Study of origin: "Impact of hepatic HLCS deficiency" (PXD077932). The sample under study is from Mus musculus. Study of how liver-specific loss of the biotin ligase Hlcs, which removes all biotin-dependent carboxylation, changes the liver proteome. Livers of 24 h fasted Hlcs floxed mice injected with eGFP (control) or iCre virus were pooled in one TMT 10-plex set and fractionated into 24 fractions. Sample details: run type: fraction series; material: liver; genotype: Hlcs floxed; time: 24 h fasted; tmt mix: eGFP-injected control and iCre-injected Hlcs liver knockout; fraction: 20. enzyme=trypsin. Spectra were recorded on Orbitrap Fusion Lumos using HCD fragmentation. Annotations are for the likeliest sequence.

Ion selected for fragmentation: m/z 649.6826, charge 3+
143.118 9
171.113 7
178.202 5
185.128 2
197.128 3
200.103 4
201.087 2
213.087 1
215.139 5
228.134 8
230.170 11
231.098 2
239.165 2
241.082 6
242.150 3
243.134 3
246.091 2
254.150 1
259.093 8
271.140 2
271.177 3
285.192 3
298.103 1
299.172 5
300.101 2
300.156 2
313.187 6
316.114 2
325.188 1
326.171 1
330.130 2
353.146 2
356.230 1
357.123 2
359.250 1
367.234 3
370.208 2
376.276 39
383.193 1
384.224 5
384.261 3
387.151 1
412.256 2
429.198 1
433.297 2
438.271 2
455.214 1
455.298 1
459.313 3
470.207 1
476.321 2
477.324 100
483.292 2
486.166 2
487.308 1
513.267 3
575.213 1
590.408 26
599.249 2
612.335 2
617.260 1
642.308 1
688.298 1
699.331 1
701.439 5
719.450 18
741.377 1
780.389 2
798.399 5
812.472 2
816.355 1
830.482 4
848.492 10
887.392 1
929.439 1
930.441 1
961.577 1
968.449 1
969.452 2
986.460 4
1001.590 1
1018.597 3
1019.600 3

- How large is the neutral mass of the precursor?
  Computed: 1946.026 Da. Method: (m/z − 1.00728) × 3.

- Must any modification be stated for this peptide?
  Yes, the peptide carries a TMT 6/10/11-plex tag on K17.

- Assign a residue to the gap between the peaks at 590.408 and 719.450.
  Gap: 129.042 | Match: glutamate (E) | Residue mass: 129.043

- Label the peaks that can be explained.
  376.276 = y(1), 477.324 = y(2), 239.165 = y(2)²⁺, 590.408 = y(3), 719.450 = y(4), 848.492 = y(5), 961.577 = y(6), 1018.597 = y(7), 171.113 = b(2), 228.134 = b(3), 299.172 = b(4), 412.256 = b(5), 483.292 = b(6), 612.335 = b(7), 741.377 = b(8), 798.399 = b(9), 929.439 = b(10), 986.460 = b(11), 359.250 = y(1)-NH3, 459.313 = y(2)-H2O, 701.439 = y(4)-H2O, 830.482 = y(5)-H2O, 780.389 = b(9)-H2O, 968.449 = b(11)-H2O, 143.118 = a(2), 271.177 = a(4), 384.261 = a(5), 455.298 = a(6), 185.128 = int(AL), 197.128 = int(IT-H2O), 200.103 = int(AGA), 201.087 = int(AE), 215.139 = int(IT), 231.098 = int(EE-CO), 241.082 = int(EE-H2O), 242.150 = int(GAL), 243.134 = int(LE), 246.091 = int(GMG), 259.093 = int(EE), 298.103 = int(EEG-H2O), 300.156 = int(GLE), 313.187 = int(AGAL), 316.114 = int(EEG), 330.130 = int(AEE), 387.151 = int(AEEG), 429.198 = int(GLEE), 230.170 = intact tag, 930.441 = b(10) isotope, 1019.600 = y(7) isotope

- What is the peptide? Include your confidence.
  #1 VAGALAEEGMGLEEITK[TMT6plex] [99%]

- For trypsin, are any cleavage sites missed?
  There are none.

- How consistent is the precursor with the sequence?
  A theoretical m/z of 649.6817 puts the error at +1.4 ppm.

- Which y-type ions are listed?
  y1, y2, y3, y4, y5, y6 and y7.

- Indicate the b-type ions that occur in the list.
  b2, b3, b4, b5, b6, b7, b8, b9, b10 and b11.